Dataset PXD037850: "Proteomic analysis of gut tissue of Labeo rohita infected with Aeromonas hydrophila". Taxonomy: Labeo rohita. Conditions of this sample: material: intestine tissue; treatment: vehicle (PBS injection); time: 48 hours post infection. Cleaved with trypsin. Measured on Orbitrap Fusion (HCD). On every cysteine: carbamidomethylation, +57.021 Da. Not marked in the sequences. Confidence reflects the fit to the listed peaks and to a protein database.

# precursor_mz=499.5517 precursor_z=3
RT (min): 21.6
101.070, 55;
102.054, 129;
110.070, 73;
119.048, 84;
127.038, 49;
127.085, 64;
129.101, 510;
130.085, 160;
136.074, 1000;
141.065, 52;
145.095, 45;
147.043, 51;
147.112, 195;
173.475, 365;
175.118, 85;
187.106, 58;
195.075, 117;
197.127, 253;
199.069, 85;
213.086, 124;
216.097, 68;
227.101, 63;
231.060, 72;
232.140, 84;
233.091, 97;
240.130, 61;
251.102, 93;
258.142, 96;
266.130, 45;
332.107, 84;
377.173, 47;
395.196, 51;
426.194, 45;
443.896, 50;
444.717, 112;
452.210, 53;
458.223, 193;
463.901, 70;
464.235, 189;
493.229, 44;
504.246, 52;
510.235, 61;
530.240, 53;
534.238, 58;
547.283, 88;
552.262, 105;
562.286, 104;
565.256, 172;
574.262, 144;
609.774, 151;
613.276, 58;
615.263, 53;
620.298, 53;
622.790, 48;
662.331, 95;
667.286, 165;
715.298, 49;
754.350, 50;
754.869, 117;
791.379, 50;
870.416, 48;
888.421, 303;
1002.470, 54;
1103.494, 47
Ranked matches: {"YDDTNPEKEEEK": "99%"}
Modifications: none | Formula: C62H93N15O28 | Matched intensity: 48% | Backbone bonds with an ion: 9 of 11 | Observed mass: 1495.633 Da
Fragment annotation:
147.11  y1
534.24  y4
662.33  y5
791.38  y6
888.42  y7
444.72  y7^2+
1002.47  y8
552.26  y9^2+
609.77  y10^2+
667.29  y11^2+
129.10  y1-H2O
130.09  y1-NH3
258.14  y2-H2O
870.42  y7-H2O
493.23  y8-NH3^2+
251.10  a2
332.11  internal-DDT
613.28  internal-PEKEE
102.05  E immonium
136.07  Y immonium